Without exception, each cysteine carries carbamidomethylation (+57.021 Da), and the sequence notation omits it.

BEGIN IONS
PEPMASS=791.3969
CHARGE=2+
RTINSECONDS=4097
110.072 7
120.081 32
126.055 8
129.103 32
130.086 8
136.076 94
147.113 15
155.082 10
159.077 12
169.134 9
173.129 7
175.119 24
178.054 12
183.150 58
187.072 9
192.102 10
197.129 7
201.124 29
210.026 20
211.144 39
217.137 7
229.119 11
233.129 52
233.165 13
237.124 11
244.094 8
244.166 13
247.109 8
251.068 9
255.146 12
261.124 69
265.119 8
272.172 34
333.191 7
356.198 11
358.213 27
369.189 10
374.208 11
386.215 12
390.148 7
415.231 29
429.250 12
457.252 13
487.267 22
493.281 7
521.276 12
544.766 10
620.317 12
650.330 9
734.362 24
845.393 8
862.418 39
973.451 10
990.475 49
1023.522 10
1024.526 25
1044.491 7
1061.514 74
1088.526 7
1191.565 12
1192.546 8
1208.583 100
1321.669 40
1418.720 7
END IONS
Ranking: {"YPIFAQQNYANPR": "very strong"}
Modified residues: none
Theoretical neutral mass: 1580.7736 Da
Precursor error: +3.6 ppm
Measured neutral mass: 1580.779 Da
Marked peaks:
F immonium: 120.081
Y immonium: 136.076
y1: 175.119
internal PI-CO: 183.150
internal PI: 211.144
a2: 233.129
y2-NH3: 255.146
b2: 261.124
y2: 272.172
b3-H2O: 356.198
internal PIF: 358.213
y3-NH3: 369.189
b3: 374.208
y3: 386.215
internal PIFA: 429.250
y4: 457.252
a4: 493.281
b4: 521.276
y5: 620.317
y6: 734.362
y7-NH3: 845.393
y7: 862.418
y8-NH3: 973.451
y8: 990.475
y9-NH3: 1044.491
y9: 1061.514
y10-NH3: 1191.565
y10: 1208.583
y11: 1321.669
y12: 1418.720

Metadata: Recorded for this sample: organism: Montipora capitata; material: coral tissue and skeletal matrix. Digest: trypsin. Mass spectrometer Q Exactive, fragmentation HCD.